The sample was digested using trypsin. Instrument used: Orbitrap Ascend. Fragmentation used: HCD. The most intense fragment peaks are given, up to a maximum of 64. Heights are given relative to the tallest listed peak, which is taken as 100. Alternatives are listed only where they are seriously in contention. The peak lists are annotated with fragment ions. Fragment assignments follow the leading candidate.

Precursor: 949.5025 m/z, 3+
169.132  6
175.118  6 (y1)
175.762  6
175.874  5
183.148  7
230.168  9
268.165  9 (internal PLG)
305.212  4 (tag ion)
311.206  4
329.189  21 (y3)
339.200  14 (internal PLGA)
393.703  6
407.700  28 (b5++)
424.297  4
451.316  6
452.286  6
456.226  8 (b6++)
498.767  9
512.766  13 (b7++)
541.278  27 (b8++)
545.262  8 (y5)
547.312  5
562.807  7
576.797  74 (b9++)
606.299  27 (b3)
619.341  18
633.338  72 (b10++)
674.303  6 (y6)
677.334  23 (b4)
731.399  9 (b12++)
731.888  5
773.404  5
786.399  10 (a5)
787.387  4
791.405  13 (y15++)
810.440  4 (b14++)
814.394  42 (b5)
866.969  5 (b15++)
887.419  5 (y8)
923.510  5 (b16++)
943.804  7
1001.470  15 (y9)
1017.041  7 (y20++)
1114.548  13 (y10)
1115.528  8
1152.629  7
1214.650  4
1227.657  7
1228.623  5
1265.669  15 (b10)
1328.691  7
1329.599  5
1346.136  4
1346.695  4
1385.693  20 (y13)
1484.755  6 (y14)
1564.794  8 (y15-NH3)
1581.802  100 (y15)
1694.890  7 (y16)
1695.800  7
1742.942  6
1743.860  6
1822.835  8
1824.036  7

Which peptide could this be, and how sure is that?
(+304.21)-EGDAHPLGALPVGTLINNVESEPGR
Conf.: probable, 90%
Next best: nothing close

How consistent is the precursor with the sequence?
m/z (calc) = 949.5038; error = -1.3 ppm.

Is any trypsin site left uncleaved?
Count: 0.

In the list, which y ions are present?
y1, y3, y5, y6, y8, y9, y10, y13, y14, y15, y16 and y20.